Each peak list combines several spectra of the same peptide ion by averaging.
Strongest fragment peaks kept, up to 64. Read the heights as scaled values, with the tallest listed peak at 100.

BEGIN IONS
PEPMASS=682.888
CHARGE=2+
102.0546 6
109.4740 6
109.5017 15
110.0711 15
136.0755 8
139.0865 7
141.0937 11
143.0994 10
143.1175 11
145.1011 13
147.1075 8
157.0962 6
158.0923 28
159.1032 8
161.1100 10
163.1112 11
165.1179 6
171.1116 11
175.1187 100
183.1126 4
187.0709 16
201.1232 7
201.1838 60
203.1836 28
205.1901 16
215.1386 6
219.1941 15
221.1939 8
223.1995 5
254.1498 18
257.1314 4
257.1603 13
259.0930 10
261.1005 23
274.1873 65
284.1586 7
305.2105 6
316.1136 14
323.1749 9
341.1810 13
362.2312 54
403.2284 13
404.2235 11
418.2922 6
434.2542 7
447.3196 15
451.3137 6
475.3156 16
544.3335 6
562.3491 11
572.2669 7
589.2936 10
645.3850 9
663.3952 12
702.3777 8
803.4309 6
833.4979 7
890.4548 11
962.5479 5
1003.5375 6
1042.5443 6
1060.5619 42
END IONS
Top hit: (+304.21)-GLSTIGEEVR (confidence 0.99)
Modified residues: an iTRAQ 8-plex tag on the N-terminus | Theoretical neutral mass: 1363.7614 Da | Intensity explained: 54% | Cleavages seen: 9 of 9 | Order taken from the database: none
Peak labels: y1 at 175.12 | y2 at 274.19 | b1 at 362.23 | y1-NH3 at 158.09 | b2 at 475.32 | int GE at 187.07 | a2 at 447.32 | int GEE at 316.11 | y3 at 403.23 | y2-NH3 at 257.16 | b4 at 663.40 | y8 at 890.45 | int IG at 171.11 | int IG-CO at 143.12 | b3 at 562.35 | y5 at 589.29 | int EE at 259.09 | b4-H2O at 645.39 | y6 at 702.38 | b6 at 833.50 | int LS at 201.12 | y5-NH3 at 572.27 | y7 at 803.43 | Imm-E at 102.05 | b3-H2O at 544.33 | int TI at 215.14 | y9 at 1003.54 | intact tag at 305.21 | b7 at 962.55 | int LS-H2O at 183.11

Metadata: In terms of species, the sample is from Arabidopsis thaliana. Fragment ions were generated by HCD.